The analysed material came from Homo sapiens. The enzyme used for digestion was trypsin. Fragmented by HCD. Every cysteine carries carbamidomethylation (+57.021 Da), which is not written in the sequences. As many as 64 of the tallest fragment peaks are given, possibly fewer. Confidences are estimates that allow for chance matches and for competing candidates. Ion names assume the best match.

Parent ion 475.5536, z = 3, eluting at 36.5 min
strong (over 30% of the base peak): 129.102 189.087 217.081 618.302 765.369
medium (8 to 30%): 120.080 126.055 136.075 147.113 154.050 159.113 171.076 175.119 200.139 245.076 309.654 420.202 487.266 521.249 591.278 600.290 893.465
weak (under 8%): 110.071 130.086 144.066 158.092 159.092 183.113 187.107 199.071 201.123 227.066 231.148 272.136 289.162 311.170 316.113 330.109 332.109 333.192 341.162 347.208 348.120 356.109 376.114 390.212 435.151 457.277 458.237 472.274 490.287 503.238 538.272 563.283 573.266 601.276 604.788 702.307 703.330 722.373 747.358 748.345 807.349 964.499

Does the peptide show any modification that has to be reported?
No modification to report.

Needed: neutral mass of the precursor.
Multiplying (m/z − 1.00728) by 3 gives a neutral mass of 1423.639 Da.

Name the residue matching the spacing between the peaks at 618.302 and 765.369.
The observed gap, 147.067, agrees with the residue mass of phenylalanine (F), 147.068.

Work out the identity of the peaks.
- y1, 175.119
- y2, 289.162
- y3, 420.202
- y4, 521.249
- y5, 618.302
- y5++, 309.654
- y6, 765.369
- y7, 893.465
- y8, 964.499
- y10++, 604.788
- b2, 217.081
- b3, 332.109
- b7, 807.349
- y1-NH3, 158.092
- y2-NH3, 272.136
- y4-H2O, 503.238
- y5-H2O, 600.290
- y5-NH3, 601.276
- y6-H2O, 747.358
- y6-NH3, 748.345
- y9-H2O++, 538.272
- b2-H2O, 199.071
- a2, 189.087
- int(AK), 200.139
- int(ED-H2O), 227.066
- int(ED), 245.076
- int(DEA), 316.113
- int(AKF), 347.208
- F immonium, 120.080

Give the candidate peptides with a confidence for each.
SEDEAKFPTMNR, confident, 99%

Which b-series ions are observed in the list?
b2, b3 and b7.